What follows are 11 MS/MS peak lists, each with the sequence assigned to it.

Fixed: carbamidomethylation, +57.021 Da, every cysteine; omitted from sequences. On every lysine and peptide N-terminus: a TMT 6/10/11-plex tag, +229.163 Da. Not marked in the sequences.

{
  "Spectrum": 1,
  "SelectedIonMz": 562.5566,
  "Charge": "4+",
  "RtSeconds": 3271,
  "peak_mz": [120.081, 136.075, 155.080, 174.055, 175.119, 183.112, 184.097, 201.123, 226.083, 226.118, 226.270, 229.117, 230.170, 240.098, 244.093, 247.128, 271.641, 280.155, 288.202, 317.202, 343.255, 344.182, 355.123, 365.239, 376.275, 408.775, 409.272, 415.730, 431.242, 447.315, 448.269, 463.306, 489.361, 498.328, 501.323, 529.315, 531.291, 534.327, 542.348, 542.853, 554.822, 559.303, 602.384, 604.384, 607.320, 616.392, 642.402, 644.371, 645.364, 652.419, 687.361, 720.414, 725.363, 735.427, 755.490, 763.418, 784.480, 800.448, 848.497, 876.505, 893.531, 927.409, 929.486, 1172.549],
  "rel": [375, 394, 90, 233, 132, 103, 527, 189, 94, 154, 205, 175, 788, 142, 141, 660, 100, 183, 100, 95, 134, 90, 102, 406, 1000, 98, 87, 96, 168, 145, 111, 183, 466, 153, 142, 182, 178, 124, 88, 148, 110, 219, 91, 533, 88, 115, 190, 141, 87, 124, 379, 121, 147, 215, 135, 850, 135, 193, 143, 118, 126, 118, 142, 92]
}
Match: SNQQLEQDLNIMDIK, probability 99%
Modifications: only the fixed ones
Matched intensity: 32%
Order taken from the database: Q7-I11
Peak identities:
mz,ion
230.170,whole tag
317.202,b(1)
376.275,y(1)
431.242,b(2)
489.361,y(2)
529.315,y(7)-H2O²⁺
559.303,b(3)
604.384,y(3)
687.361,b(4)
735.427,y(4)
800.448,b(5)
929.486,b(6)

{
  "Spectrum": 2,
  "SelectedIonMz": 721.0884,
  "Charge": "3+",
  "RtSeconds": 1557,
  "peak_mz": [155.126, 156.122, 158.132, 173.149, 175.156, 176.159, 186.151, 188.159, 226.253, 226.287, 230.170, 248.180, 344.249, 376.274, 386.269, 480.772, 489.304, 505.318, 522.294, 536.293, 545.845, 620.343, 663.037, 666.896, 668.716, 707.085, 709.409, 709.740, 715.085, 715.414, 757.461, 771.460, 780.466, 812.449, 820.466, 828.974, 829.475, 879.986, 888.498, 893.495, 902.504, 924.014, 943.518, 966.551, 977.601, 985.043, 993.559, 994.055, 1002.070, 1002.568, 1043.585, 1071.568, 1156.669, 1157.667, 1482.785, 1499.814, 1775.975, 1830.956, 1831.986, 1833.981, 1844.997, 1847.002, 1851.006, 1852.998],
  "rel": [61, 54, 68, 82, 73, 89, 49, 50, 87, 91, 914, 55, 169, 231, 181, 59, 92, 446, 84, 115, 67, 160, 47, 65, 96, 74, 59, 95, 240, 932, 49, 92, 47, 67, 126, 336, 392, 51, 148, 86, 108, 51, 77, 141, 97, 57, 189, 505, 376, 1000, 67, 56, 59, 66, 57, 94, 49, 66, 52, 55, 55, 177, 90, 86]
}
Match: RGSIGENQIKDEK, probability 99%
Modifications: only the fixed ones
Matched intensity: 51%
Order taken from the database: G2-E6
Peak identities:
mz,ion
230.170,whole tag
376.274,y(1)
386.269,b(1)
489.304,y(4)²⁺
505.318,y(2)
536.293,b(8)²⁺
545.845,y(5)²⁺
620.343,y(3)
666.896,y(7)²⁺
715.085,prec-H2O³⁺
715.414,prec-NH3³⁺
771.460,b(10)²⁺
812.449,b(6)-NH3
820.466,b(11)-NH3²⁺
828.974,b(11)²⁺
829.475,b(6)
879.986,y(12)-NH3²⁺
888.498,y(12)²⁺
893.495,b(12)²⁺
943.518,b(7)
977.601,y(4)
1071.568,b(8)
1775.975,y(12)

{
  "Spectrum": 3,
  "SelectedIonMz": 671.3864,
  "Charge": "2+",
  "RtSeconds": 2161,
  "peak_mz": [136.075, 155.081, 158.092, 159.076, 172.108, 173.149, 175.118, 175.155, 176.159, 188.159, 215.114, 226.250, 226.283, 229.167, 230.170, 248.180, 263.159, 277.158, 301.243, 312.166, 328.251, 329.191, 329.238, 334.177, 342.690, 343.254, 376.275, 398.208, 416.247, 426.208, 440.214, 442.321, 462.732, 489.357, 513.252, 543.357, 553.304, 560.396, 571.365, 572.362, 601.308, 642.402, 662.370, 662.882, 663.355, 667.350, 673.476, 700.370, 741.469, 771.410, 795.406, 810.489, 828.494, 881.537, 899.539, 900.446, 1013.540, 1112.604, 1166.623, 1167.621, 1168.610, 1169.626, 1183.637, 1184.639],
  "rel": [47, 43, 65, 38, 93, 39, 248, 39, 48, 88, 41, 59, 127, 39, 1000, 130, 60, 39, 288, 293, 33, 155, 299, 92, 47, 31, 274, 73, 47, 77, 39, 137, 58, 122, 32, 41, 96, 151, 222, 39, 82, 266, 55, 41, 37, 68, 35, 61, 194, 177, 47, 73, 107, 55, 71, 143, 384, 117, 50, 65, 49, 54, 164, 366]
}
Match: VLEAVSANPGR, probability 99%
Modifications: only the fixed ones
Matched intensity: 59%
Order taken from the database: P9-G10
Peak identities:
mz,ion
155.081,PG internal
158.092,y(1)-NH3
159.076,SA internal
175.118,y(1)
215.114,y(2)-NH3
230.170,whole tag
301.243,a(1)
312.166,y(3)-NH3
329.191,y(3)
329.238,b(1)
426.208,y(4)-NH3
442.321,b(2)
571.365,b(3)
601.308,y(6)
642.402,b(4)
700.370,y(7)
741.469,b(5)
771.410,y(8)
810.489,b(6)-H2O
828.494,b(6)
881.537,b(7)-H2O
899.539,b(7)
900.446,y(9)
1013.540,y(10)

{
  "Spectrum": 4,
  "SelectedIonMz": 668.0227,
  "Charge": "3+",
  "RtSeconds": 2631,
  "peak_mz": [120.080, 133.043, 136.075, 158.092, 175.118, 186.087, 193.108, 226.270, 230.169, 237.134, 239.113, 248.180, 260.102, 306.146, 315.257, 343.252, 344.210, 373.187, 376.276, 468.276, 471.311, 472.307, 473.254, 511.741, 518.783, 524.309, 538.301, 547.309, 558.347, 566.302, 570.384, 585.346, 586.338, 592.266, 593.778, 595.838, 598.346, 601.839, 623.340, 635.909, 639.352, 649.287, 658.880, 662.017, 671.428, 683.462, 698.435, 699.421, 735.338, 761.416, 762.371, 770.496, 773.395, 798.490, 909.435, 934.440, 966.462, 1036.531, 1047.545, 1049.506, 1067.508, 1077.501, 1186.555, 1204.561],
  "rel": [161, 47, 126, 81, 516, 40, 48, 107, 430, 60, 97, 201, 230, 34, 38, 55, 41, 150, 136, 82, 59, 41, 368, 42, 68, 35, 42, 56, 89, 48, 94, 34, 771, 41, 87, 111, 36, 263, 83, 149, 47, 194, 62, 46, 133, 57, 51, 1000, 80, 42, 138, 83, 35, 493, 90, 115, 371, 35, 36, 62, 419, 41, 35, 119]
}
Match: GGELLVHTGFLGSSQDR, probability 99%
Modifications: only the fixed ones
Matched intensity: 67%
Order taken from the database: G1-G2, S13-D16
Peak identities:
mz,ion
120.080,Imm-F
158.092,y(1)-NH3
175.118,y(1)
230.169,whole tag
237.134,VH internal
239.113,HT internal
306.146,TGF internal
344.210,b(2)
468.276,b(7)²⁺
473.254,b(3)
538.301,b(9)-H2O²⁺
547.309,b(9)²⁺
586.338,b(4)
592.266,y(5)
593.778,y(11)-H2O²⁺
649.287,y(6)
662.017,prec-H2O³⁺
671.428,a(5)
699.421,b(5)
762.371,y(7)
770.496,a(6)
798.490,b(6)
909.435,y(8)
966.462,y(9)
1049.506,y(10)-H2O
1067.508,y(10)
1186.555,y(11)-H2O
1204.561,y(11)

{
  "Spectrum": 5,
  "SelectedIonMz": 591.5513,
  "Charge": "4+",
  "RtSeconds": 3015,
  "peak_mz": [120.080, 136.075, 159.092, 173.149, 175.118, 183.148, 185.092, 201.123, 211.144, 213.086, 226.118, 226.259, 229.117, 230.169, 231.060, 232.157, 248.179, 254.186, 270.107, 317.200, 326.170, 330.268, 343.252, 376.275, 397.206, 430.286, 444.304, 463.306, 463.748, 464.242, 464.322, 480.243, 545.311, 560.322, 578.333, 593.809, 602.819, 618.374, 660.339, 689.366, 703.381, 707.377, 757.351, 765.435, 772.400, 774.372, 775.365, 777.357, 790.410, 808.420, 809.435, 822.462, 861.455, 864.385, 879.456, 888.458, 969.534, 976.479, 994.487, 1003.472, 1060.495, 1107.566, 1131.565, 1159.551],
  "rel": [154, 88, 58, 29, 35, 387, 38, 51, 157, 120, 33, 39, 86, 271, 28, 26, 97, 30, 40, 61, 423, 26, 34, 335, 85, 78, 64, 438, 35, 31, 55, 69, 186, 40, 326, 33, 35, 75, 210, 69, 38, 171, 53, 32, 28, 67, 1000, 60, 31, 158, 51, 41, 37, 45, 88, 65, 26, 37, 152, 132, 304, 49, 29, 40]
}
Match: SLDDDLDGVPLDATEDSK, probability 99%
Modifications: only the fixed ones
Matched intensity: 79%
Order taken from the database: none
Peak identities:
mz,ion
183.148,PL-CO internal
201.123,LD-CO internal
211.144,PL internal
229.117,LD internal
230.169,whole tag
231.060,DD internal
232.157,y(2)²⁺
317.200,b(1)
326.170,PLD internal
376.275,y(1)
397.206,PLDA internal
430.286,b(2)
463.306,y(2)
545.311,b(3)
560.322,y(3)-H2O
578.333,y(3)
593.809,y(9)-H2O²⁺
602.819,y(9)²⁺
660.339,b(4)
689.366,y(4)-H2O
707.377,y(4)
757.351,b(5)-H2O
775.365,b(5)
790.410,y(5)-H2O
808.420,y(5)
861.455,y(6)-H2O
879.456,y(6)
888.458,b(6)
976.479,y(7)-H2O
994.487,y(7)
1003.472,b(7)
1060.495,b(8)
1107.566,y(8)
1131.565,a(9)
1159.551,b(9)

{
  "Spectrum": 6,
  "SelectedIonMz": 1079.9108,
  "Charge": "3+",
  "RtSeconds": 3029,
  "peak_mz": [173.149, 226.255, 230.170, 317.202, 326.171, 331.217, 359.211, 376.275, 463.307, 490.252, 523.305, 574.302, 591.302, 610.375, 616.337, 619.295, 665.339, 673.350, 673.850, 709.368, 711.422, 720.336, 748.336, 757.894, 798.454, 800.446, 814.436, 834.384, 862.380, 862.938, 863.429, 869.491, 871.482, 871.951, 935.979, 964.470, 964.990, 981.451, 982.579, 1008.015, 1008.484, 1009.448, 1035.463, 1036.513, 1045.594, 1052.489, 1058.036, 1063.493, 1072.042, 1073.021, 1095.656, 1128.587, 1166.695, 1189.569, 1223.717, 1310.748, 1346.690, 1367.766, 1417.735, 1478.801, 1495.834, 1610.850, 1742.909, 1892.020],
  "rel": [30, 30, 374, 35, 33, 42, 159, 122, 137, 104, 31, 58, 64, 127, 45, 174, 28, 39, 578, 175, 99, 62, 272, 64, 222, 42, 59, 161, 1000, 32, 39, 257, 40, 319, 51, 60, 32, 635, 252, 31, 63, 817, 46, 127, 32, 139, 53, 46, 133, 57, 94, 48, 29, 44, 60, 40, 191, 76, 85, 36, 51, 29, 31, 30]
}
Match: SQENKGEDAPLDQGSGAILASTFSK, probability 99%
Modifications: only the fixed ones
Matched intensity: 50%
Order taken from the database: Q2-E3, N4-K5, G6-E7
Peak identities:
mz,ion
230.170,whole tag
317.202,b(1)
326.171,PLD internal
376.275,y(1)
463.307,y(2)
523.305,b(5)²⁺
574.302,b(3)
610.375,y(3)
616.337,b(7)²⁺
665.339,b(8)-NH3²⁺
673.850,b(8)²⁺
709.368,b(9)²⁺
711.422,y(4)
757.894,b(10)²⁺
798.454,y(5)
814.436,b(11)²⁺
862.938,b(12)-H2O²⁺
863.429,b(12)-NH3²⁺
869.491,y(6)
871.951,b(12)²⁺
935.979,b(13)²⁺
982.579,y(7)
1008.015,b(15)²⁺
1036.513,b(16)²⁺
1045.594,b(5)
1072.042,b(17)²⁺
1095.656,y(8)
1128.587,b(18)²⁺
1166.695,y(9)
1223.717,y(10)
1310.748,y(11)
1346.690,b(8)
1367.766,y(12)
1417.735,b(9)
1478.801,y(13)-NH3
1495.834,y(13)
1610.850,y(14)
1892.020,y(17)

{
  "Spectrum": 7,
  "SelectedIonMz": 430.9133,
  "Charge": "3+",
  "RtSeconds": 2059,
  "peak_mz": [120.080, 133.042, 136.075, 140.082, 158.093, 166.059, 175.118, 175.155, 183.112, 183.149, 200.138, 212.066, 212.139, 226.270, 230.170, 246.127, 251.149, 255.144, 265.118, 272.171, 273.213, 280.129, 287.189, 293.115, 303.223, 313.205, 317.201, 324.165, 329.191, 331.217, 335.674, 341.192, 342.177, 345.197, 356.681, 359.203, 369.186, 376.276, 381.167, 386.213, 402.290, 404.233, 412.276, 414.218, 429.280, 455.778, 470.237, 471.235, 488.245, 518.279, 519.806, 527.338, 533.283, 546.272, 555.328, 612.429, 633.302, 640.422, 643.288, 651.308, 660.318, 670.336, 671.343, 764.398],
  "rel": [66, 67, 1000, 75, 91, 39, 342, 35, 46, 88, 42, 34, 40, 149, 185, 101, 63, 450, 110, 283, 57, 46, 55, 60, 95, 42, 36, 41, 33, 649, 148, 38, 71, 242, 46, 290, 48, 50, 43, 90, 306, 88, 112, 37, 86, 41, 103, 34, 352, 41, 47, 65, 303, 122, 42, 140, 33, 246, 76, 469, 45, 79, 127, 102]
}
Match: TVPLYESPR, probability 99%
Modifications: only the fixed ones
Matched intensity: 65%
Order taken from the database: V2-P3
Peak identities:
mz,ion
136.075,Imm-Y
158.093,y(1)-NH3
175.118,y(1)
230.170,whole tag
255.144,y(2)-NH3
265.118,YE-CO internal
272.171,y(2)
293.115,YE internal
303.223,a(1)
331.217,b(1)
341.192,y(3)-H2O
342.177,y(3)-NH3
359.203,y(3)
402.290,a(2)
412.276,b(2)-H2O
470.237,y(4)-H2O
488.245,y(4)
527.338,b(3)
612.429,a(4)
633.302,y(5)-H2O
640.422,b(4)
651.308,y(5)
764.398,y(6)

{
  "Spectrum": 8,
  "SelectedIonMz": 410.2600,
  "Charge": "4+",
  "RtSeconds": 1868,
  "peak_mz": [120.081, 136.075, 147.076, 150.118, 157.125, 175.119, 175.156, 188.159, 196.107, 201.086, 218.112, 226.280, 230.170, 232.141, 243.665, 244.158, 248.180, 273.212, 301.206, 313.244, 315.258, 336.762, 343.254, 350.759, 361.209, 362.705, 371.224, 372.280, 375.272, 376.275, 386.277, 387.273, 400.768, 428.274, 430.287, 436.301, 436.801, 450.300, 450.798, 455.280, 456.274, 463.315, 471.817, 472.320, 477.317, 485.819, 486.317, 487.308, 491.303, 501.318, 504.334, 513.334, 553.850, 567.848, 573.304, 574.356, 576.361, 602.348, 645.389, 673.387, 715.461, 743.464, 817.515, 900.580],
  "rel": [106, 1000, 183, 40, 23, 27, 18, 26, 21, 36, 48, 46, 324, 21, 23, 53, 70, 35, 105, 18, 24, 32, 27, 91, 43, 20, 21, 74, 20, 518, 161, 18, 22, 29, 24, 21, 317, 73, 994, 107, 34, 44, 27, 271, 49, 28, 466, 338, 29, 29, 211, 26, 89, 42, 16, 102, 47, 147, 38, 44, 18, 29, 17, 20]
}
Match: LKAEAYQK, probability 99%
Modifications: only the fixed ones
Matched intensity: 62%
Order taken from the database: none
Peak identities:
mz,ion
136.075,Imm-Y
201.086,AE internal
230.170,whole tag
244.158,y(2)-NH3²⁺
315.258,a(1)
343.254,b(1)
350.759,b(2)²⁺
361.209,y(4)-NH3²⁺
376.275,y(1)
386.277,b(3)²⁺
450.798,b(4)²⁺
477.317,b(5)-H2O²⁺
486.317,b(5)²⁺
487.308,y(2)-NH3
504.334,y(2)
567.848,b(6)²⁺

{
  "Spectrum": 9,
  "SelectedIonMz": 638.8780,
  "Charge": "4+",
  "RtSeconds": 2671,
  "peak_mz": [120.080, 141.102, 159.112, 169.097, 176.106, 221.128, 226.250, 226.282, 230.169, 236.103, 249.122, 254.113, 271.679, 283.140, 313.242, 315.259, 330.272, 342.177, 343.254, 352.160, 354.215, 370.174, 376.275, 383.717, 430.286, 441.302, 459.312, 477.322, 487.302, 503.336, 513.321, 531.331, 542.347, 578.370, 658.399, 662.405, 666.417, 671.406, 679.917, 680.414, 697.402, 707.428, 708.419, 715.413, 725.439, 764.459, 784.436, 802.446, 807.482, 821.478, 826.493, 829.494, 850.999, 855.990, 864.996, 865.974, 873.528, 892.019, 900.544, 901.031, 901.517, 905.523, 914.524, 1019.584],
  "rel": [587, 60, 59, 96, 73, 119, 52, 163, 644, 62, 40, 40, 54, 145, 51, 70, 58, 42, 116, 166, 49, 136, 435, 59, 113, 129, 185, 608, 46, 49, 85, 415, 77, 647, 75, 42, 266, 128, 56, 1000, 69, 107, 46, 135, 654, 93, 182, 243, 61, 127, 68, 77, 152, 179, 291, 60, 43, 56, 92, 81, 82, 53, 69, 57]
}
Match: LSTPSSVTKPANSVFTTK, probability 99%
Modifications: only the fixed ones
Matched intensity: 79%
Order taken from the database: P4-S5, T8-K9, P10-A11
Peak identities:
mz,ion
120.080,Imm-F
141.102,PA-CO internal
169.097,PA internal
221.128,FT-CO internal
230.169,whole tag
249.122,FT internal
283.140,PAN internal
315.259,a(1)
343.254,b(1)
354.215,y(4)-H2O²⁺
370.174,PANS internal
376.275,y(1)
430.286,b(2)
459.312,y(2)-H2O
477.322,y(2)
503.336,a(3)
513.321,b(3)-H2O
531.331,b(3)
578.370,y(3)
671.406,b(9)-H2O²⁺
680.414,b(9)²⁺
697.402,b(5)-H2O
707.428,y(4)-H2O
715.413,b(5)
725.439,y(4)
764.459,b(11)²⁺
784.436,b(6)-H2O
802.446,b(6)
807.482,y(5)-NH3
821.478,b(12)²⁺
826.493,y(11)²⁺
829.494,PSSVTK internal
855.990,b(13)-H2O²⁺
864.996,b(13)²⁺
901.517,b(7)
905.523,b(14)-H2O²⁺
914.524,b(14)²⁺

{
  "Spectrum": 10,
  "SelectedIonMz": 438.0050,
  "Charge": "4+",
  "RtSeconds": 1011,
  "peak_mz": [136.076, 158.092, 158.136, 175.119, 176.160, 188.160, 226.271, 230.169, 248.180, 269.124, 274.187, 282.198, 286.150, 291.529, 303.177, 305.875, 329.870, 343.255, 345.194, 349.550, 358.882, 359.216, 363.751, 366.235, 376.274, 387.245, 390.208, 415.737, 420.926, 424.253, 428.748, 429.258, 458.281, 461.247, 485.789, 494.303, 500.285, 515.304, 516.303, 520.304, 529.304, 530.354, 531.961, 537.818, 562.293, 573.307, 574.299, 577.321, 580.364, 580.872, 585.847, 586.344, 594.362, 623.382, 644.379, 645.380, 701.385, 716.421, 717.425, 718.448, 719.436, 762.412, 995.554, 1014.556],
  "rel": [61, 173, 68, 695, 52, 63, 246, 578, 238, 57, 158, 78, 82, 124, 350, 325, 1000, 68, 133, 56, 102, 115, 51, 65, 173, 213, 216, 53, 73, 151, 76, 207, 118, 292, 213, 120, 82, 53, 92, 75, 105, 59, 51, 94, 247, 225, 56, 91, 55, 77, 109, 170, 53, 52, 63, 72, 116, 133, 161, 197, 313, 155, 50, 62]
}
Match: RKEDSLTASQR, probability 99%
Modifications: only the fixed ones
Matched intensity: 49%
Order taken from the database: R1-E3
Peak identities:
mz,ion
158.092,y(1)-NH3
175.119,y(1)
230.169,whole tag
286.150,y(2)-NH3
291.529,b(3)³⁺
303.177,y(2)
329.870,b(4)³⁺
358.882,b(5)³⁺
359.216,b(5)³⁺ M+1
363.751,b(2)-NH3²⁺
390.208,y(3)
461.247,y(4)
485.789,b(4)-NH3²⁺
494.303,b(4)²⁺
529.304,b(5)-NH3²⁺
537.818,b(5)²⁺
562.293,y(5)
585.847,b(6)-NH3²⁺
594.362,b(6)²⁺
762.412,y(7)

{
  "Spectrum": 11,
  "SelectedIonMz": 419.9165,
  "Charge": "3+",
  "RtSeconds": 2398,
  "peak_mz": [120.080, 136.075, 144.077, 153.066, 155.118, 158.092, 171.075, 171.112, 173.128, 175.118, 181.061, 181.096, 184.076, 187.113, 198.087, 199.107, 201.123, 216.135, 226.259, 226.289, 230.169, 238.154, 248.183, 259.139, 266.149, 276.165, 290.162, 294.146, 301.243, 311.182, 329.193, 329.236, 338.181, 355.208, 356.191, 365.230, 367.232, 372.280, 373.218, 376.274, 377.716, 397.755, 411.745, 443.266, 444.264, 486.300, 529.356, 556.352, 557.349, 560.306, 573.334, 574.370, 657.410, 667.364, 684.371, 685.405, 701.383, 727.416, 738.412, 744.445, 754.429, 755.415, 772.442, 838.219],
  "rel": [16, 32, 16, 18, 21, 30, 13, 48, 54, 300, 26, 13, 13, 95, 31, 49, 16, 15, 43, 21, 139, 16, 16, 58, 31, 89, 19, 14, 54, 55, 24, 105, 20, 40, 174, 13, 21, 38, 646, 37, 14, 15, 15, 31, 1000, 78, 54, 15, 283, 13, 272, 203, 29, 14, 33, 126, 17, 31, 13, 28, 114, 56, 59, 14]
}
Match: VDLQSLPTR, probability 99%
Modifications: only the fixed ones
Matched intensity: 81%
Order taken from the database: none
Peak identities:
mz,ion
158.092,y(1)-NH3
171.112,PT-CO internal
173.128,SL-CO internal
175.118,y(1)
181.096,PT-H2O internal
187.113,y(3)²⁺
199.107,PT internal
201.123,SL internal
230.169,whole tag
259.139,y(2)-NH3
276.165,y(2)
301.243,a(1)
329.236,b(1)
355.208,y(3)-H2O
356.191,y(3)-NH3
373.218,y(3)
444.264,b(2)
486.300,y(4)
529.356,a(3)
557.349,b(3)
573.334,y(5)
657.410,a(4)
684.371,y(6)-NH3
685.405,b(4)
744.445,a(5)
754.429,b(5)-H2O
755.415,b(5)-NH3
772.442,b(5)

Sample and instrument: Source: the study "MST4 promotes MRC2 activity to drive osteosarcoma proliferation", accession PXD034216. Source species: Homo sapiens. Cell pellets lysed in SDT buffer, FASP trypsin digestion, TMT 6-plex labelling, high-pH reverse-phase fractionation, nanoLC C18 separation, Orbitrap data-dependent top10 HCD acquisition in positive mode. Recorded for this sample: strain: SaOS-2; material: osteosarcoma cells; tmt mix: MST4 overexpression and empty vector control, three replicates each. Proteolytic enzyme: trypsin. The fragmentation method was HCD, and the measurements were made on Orbitrap Fusion.